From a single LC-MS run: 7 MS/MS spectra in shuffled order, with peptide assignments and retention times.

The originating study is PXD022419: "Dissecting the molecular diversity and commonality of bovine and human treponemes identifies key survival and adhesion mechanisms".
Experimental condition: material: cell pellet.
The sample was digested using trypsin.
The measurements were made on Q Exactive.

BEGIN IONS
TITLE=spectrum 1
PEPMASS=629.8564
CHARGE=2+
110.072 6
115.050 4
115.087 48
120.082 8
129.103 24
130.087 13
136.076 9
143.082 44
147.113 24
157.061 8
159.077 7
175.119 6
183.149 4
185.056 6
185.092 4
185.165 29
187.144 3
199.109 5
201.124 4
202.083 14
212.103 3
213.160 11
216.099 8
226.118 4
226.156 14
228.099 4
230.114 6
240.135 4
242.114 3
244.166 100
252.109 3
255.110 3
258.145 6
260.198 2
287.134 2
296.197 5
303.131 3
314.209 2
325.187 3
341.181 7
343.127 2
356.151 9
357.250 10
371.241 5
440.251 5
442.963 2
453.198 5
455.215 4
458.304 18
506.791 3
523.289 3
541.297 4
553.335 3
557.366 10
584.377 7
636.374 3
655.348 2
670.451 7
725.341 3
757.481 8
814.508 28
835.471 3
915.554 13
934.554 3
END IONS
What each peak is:
- a2, 115.087
- y1-18, 129.103
- y1-17, 130.087
- b2, 143.082
- y1, 147.113
- internal-AS, 159.077
- internal-LV-28, 185.165
- internal-SL, 201.124
- internal-SN, 202.083
- b3-18, 212.103
- internal-LV, 213.160
- internal-NT, 216.099
- y2-18, 226.156
- b3, 230.114
- internal-GSL-18, 240.135
- y2, 244.166
- internal-GSL, 258.145
- internal-LVT-18, 296.197
- internal-SNT, 303.131
- internal-LVT, 314.209
- y3, 357.250
- y10-17^2+, 506.791
- y5, 557.366
- y6, 670.451
- y7, 757.481
- y8, 814.508
- y9, 915.554
Leading candidate: AASNTGSLVTLPK
Estimated confidence: 0.99
Retention time: 40.5 min

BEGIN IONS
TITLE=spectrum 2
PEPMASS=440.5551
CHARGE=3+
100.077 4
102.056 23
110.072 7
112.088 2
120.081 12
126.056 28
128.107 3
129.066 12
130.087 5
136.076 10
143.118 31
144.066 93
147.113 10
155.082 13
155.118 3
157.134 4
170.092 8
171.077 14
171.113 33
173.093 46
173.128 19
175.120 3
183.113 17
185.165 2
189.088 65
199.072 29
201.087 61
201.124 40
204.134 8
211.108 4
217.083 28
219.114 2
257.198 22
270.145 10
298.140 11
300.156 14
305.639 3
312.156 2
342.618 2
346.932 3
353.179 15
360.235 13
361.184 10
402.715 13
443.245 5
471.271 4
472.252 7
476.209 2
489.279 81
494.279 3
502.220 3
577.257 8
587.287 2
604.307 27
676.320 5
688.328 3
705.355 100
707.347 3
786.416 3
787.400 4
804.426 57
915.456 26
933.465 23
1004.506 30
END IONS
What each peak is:
- imm E, 102.056
- imm R-17, 112.088
- y1-17, 130.087
- internal-VA-28, 143.118
- y1, 147.113
- internal-VA, 171.113
- internal-AE-28, 173.093
- internal-TV-28, 173.128
- internal-TV-18, 183.113
- a2, 189.088
- b2-18, 199.072
- internal-AE, 201.087
- internal-TV, 201.124
- y2, 204.134
- b2, 217.083
- b3-18, 298.140
- internal-VAE, 300.156
- y6^2+, 353.179
- y3, 360.235
- y7^2+, 402.715
- y4-18, 471.271
- y4-17, 472.252
- y4, 489.279
- y5-17, 587.287
- y5, 604.307
- y6-17, 688.328
- y6, 705.355
- y7-18, 786.416
- y7-17, 787.400
- y7, 804.426
- y8-18, 915.456
- y8, 933.465
- y9, 1004.506
Leading candidate: DTVAEVTDERGK
Estimated confidence: 0.99
Retention time: 25.3 min

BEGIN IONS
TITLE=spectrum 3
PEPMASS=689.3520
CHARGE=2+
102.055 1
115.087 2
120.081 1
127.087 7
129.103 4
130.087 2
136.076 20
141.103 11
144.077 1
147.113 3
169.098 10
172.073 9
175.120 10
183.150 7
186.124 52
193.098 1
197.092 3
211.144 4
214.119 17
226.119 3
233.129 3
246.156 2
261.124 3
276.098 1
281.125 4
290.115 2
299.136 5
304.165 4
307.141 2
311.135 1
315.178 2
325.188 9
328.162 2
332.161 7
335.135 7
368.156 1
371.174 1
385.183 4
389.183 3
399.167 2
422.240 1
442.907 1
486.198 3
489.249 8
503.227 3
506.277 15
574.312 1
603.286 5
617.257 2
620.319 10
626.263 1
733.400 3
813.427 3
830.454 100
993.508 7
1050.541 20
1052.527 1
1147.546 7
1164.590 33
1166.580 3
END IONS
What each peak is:
- imm Y, 136.076
- internal-NG-28, 144.077
- internal-NG, 172.073
- y1, 175.120
- internal-PI-28, 183.150
- a2, 186.124
- b2-17, 197.092
- internal-PI, 211.144
- b2, 214.119
- internal-YP-28, 233.129
- y2, 246.156
- internal-YP, 261.124
- b3-17, 311.135
- internal-PIN, 325.188
- b3, 328.162
- internal-PYA, 332.161
- internal-NGY, 335.135
- b4-17, 368.156
- b4, 385.183
- internal-PINP, 422.240
- y4-17, 489.249
- y4, 506.277
- y5-17, 603.286
- y5, 620.319
- y6, 733.400
- y7-17, 813.427
- y7, 830.454
- y8, 993.508
- y9, 1050.541
- y10-17, 1147.546
- y10, 1164.590
Leading candidate: NVNGYPINPYAR
Estimated confidence: 0.99
Retention time: 42.9 min

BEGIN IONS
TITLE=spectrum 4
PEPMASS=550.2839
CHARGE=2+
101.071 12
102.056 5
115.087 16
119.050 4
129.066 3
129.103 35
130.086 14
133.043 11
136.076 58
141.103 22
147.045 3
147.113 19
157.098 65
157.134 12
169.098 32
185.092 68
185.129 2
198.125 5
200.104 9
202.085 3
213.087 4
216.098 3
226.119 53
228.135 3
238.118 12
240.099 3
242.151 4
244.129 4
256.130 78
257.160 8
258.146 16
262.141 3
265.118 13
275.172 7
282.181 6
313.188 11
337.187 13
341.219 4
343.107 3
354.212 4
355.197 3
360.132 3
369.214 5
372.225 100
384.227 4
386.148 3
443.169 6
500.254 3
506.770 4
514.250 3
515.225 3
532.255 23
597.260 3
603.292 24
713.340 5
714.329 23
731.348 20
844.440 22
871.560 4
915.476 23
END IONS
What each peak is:
- imm Q, 101.071
- y1-18, 129.103
- y1-17, 130.086
- imm C(cam), 133.043
- internal-PA-28, 141.103
- y1, 147.113
- a2, 157.098
- internal-AL-28, 157.134
- internal-PA, 169.098
- b2, 185.092
- internal-AL, 185.129
- internal-PQ-28, 198.125
- internal-QA, 200.104
- internal-PQ, 226.119
- a3, 228.135
- b3-18, 238.118
- internal-LQ, 242.151
- b3, 256.130
- y2-18, 257.160
- y2-17, 258.146
- y2, 275.172
- internal-PAL, 282.181
- internal-ALQ, 313.188
- a4, 341.219
- y3-18, 354.212
- y3-17, 355.197
- internal-QAC(+57.02), 360.132
- b4, 369.214
- y3, 372.225
- internal-ALQA, 384.227
- internal-C(+57.02)PQ, 386.148
- y9^2+, 506.770
- y4-17, 515.225
- y4, 532.255
- y5, 603.292
- y6-17, 714.329
- y6, 731.348
- y7, 844.440
- y8, 915.476
Leading candidate: SPALQAC(+57.02)PQK
Estimated confidence: 0.99
Retention time: 22.4 min

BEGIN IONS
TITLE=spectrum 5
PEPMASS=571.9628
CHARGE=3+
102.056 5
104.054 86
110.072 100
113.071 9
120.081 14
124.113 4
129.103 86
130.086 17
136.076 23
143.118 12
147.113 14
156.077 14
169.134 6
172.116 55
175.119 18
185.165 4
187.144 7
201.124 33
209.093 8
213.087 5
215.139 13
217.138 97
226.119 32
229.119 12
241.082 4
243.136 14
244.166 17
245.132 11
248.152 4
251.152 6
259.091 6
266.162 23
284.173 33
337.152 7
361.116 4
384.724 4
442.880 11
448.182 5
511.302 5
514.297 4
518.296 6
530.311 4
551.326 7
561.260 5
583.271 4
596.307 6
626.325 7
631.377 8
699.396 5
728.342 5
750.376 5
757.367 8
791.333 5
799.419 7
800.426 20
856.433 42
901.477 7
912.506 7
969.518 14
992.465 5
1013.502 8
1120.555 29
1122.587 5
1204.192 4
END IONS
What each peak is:
- imm E, 102.056
- imm M, 104.054
- imm H, 110.072
- y1-18, 129.103
- y1-17, 130.086
- y1, 147.113
- internal-LE-28, 215.139
- a2, 217.138
- internal-EE-18, 241.082
- internal-LE, 243.136
- b2, 245.132
- internal-LH, 251.152
- internal-EE, 259.091
- y2-18, 266.162
- y2, 284.173
- internal-MDN, 361.116
- y4, 511.302
- y5, 626.325
- y6, 757.367
- y7, 856.433
- y8, 969.518
Leading candidate: MLEENKIVMDNLHK
Estimated confidence: 0.99
Retention time: 39.0 min

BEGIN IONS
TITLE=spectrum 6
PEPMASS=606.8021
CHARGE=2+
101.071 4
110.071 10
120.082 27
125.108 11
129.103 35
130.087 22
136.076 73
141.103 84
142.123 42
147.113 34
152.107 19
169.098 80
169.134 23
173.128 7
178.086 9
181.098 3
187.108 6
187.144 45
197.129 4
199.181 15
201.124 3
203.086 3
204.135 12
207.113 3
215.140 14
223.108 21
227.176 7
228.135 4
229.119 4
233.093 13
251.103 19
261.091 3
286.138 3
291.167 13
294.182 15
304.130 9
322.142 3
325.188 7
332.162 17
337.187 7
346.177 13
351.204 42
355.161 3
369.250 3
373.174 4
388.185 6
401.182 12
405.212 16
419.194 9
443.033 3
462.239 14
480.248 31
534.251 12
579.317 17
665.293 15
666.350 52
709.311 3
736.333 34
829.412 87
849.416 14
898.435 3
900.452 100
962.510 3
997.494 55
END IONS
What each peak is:
- y1-18, 129.103
- y1-17, 130.087
- imm Y, 136.076
- y1, 147.113
- y2-17, 187.108
- y2, 204.135
- a2, 223.108
- b2-18, 233.093
- b2, 251.103
- y3, 291.167
- b3-18, 346.177
- y4-17, 388.185
- y4, 405.212
- y5, 534.251
- y6, 665.293
- y7, 736.333
- y8, 849.416
Leading candidate: YSILAMENSGK
Estimated confidence: 0.99
Apparently also in the isolation window: LTPAYSVEGFK, 2+, precursor 606.32. Ions: b2 215.140, y2 294.182, y3 351.204, y4 480.248, y5 579.317, y6 666.350, y7 829.412, y8 900.452
Retention time: 45.7 min

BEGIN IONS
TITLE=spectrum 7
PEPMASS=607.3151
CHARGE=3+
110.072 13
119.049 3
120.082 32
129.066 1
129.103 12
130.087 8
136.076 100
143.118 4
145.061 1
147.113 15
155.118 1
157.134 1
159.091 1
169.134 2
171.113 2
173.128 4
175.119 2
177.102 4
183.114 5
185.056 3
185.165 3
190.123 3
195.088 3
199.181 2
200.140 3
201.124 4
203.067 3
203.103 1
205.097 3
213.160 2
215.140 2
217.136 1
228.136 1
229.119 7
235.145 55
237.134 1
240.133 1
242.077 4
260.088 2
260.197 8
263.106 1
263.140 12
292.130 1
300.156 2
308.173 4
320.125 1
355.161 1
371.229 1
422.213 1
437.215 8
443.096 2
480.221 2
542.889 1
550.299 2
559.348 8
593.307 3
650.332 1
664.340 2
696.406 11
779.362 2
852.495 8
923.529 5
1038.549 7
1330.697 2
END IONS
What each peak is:
- imm H, 110.072
- imm F, 120.082
- internal-AG, 129.066
- y1-18, 129.103
- y1-17, 130.087
- imm Y, 136.076
- internal-GI-28, 143.118
- internal-SG, 145.061
- y1, 147.113
- internal-GI, 171.113
- internal-GF-28, 177.102
- internal-DS-18, 185.056
- internal-VL-28, 185.165
- internal-HG, 195.088
- internal-LD-28, 201.124
- internal-DS, 203.067
- internal-GF, 205.097
- internal-VL, 213.160
- internal-AGV, 228.136
- internal-LD, 229.119
- a2, 235.145
- internal-VH, 237.134
- internal-DSG-18, 242.077
- internal-DSG, 260.088
- y2, 260.197
- b2, 263.140
- internal-SGF, 292.130
- internal-GIE, 300.156
- internal-HGI, 308.173
- internal-GFD, 320.125
- y3-18, 371.229
- internal-HGIE, 437.215
- y5, 559.348
- y6, 696.406
- y8, 852.495
- y9, 923.529
- y10, 1038.549
Leading candidate: YVLDSGFDAGVHGIEIK
Estimated confidence: 0.99
Retention time: 56.1 min